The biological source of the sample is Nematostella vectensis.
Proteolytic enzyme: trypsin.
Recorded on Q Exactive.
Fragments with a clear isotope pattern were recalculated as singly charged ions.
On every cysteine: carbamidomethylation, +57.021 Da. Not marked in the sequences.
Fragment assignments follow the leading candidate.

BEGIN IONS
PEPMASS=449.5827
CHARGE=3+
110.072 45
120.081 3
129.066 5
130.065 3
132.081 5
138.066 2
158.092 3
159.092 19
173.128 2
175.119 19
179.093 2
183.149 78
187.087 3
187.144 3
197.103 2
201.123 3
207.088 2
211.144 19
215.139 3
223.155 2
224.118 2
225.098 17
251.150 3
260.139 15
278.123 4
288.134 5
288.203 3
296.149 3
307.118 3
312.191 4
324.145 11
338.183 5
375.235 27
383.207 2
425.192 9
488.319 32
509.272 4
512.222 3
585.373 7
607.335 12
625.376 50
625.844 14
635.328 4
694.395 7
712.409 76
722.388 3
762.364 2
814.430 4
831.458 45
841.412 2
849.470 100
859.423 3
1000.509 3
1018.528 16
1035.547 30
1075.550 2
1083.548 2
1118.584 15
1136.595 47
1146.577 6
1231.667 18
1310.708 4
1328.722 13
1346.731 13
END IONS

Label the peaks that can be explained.
immonium H (110.072) | y1-NH3 (158.092) | immonium W (159.092) | internal IS-CO (173.128) | y1 (175.119) | a2 (183.149) | internal LT-CO (187.144) | internal HS-CO (197.103) | internal IS (201.123) | internal HS-H2O (207.088) | b2 (211.144) | internal LT (215.139) | internal HI-CO (223.155) | internal HS (225.098) | internal HI (251.150) | internal TW-CO (260.139) | internal TW (288.134) | y2 (288.203) | internal WH-CO (296.149) | b3 (312.191) | internal WH (324.145) | internal SHI (338.183) | y3 (375.235) | internal TWH (425.192) | y4 (488.319) | y8-H2O++ (509.272) | internal TWHS (512.222) | a5 (607.335) | y5 (625.376) | b5 (635.328) | y6-H2O (694.395) | y6 (712.409) | y7-H2O (831.458) | b7-H2O (841.412) | y7 (849.470) | b7 (859.423) | y8-NH3 (1018.528) | y8 (1035.547) | y9-H2O (1118.584) | y9 (1136.595) | y10-H2O (1231.667) | prec (1346.731)

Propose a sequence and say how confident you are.
PLTWHSHISLR
Reliability: very high, 99%

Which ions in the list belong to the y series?
y1, y2, y3, y4, y5, y6, y7, y8 and y9.